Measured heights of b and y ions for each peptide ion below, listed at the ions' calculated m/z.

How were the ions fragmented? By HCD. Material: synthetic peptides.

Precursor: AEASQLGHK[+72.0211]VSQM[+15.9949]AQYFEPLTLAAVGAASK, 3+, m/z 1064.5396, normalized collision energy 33
1098.652 [1.000] y12
1093.564 [0.534] b10
728.348 [0.401] b13²⁺
1227.694 [0.387] y13
1374.763 [0.381] y14
433.241 [0.319] y5
674.383 [0.287] y8
888.515 [0.285] y10
603.346 [0.282] y7
994.495 [0.262] b9
1308.654 [0.183] b12
532.309 [0.174] y6
1537.826 [0.170] y15
1180.596 [0.163] b11
794.379 [0.160] b8
763.867 [0.142] b14²⁺
787.467 [0.125] y9
147.113 [0.125] y1
272.124 [0.122] b3
590.801 [0.102] b11²⁺
201.087 [0.078] b2

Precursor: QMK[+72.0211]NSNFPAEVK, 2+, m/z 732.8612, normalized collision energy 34
147.113 [1.000] y1
543.314 [0.880] y5
1005.500 [0.462] y9
246.181 [0.450] y2
891.457 [0.343] y8
690.382 [0.284] y6
1205.616 [0.239] y10
260.106 [0.152] b2
460.222 [0.106] b3
804.425 [0.105] y7
375.224 [0.067] y3

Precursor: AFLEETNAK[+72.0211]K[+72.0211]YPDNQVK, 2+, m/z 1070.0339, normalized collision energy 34
700.362 [1.000] y6
863.426 [0.532] y7
219.113 [0.332] b2
1063.542 [0.275] y8
488.283 [0.190] y4
1263.658 [0.157] y9
332.197 [0.128] b3
1549.786 [0.115] y12
876.410 [0.086] b8
1334.695 [0.085] y10
1448.738 [0.077] y11
147.113 [0.063] y1
461.239 [0.061] b4
246.181 [0.054] y2

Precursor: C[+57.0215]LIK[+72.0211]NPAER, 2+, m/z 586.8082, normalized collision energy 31
786.410 [1.000] y6
899.495 [0.856] y7
586.294 [0.804] y5
175.119 [0.720] y1
472.251 [0.500] y4
375.199 [0.169] y3
304.162 [0.067] y2
450.251 [0.043] y7²⁺
587.322 [0.042] b4
1012.579 [0.020] y8
236.629 [0.019] y4²⁺
293.651 [0.019] y5²⁺
798.418 [0.010] b6

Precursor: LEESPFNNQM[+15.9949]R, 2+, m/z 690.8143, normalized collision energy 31
243.134 [1.000] b2
461.714 [0.720] y7²⁺
922.420 [0.612] y7
175.119 [0.539] y1
1138.495 [0.298] y9
678.299 [0.269] y5
825.367 [0.262] y6
1009.452 [0.250] y8
372.177 [0.210] b3
564.256 [0.186] y4
505.230 [0.141] y8²⁺
459.209 [0.137] b4
450.213 [0.065] y3
322.154 [0.034] y2
413.187 [0.027] y6²⁺
1267.537 [0.013] y10
703.330 [0.011] b6

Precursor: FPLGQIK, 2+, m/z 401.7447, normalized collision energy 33
245.128 [1.000] b2
260.197 [0.504] y2
147.113 [0.245] y1
358.213 [0.188] b3

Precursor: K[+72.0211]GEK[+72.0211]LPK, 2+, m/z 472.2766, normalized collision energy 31
147.113 [1.000] y1
244.166 [0.777] y2
743.430 [0.418] y6
387.187 [0.284] b3
587.304 [0.144] b4
700.388 [0.132] b5
686.408 [0.125] y5
258.145 [0.117] b2
357.250 [0.089] y3
557.366 [0.045] y4
797.440 [0.007] b6
372.219 [0.005] y6²⁺
350.697 [0.005] b5²⁺